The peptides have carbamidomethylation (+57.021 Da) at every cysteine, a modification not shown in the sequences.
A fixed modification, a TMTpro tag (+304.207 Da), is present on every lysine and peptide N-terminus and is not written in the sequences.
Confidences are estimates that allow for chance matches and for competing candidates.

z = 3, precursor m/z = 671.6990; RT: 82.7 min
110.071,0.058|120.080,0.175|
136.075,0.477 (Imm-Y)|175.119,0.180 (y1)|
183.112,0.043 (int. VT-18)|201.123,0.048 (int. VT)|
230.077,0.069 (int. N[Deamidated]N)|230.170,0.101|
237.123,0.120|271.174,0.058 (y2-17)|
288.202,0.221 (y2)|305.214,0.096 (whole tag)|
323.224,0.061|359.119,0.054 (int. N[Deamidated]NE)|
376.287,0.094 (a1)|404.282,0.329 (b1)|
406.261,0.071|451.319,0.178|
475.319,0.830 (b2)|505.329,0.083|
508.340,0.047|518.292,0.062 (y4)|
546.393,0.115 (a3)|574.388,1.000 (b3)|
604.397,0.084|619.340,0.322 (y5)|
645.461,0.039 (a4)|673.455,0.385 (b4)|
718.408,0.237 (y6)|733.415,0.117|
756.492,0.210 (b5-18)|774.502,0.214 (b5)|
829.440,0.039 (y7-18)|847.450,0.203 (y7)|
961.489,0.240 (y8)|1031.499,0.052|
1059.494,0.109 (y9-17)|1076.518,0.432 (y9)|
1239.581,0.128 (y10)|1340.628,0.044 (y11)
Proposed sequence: VAVVTYN[Deamidated]NEVTTEIR
Confidence: probable, 90%
Runners-up: VAVVTYNN[Deamidated]EVTTEIR (outside chance, 5%)
The site of the modification is ambiguous.
Modifications: deamidation on N7; Elemental formula: C82[13C]7H146N20[15N]2O30; Calculated mass: 2012.0751 Da; Backbone bonds with an ion: 13 of 14; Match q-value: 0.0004; Observed mass: 2012.075 Da; Residues the ladder does not order: T12-E13

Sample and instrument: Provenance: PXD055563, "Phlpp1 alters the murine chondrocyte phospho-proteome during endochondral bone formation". The sample under study is from Mus musculus. Digestion enzyme: trypsin. Analysis was carried out on Orbitrap Fusion Lumos.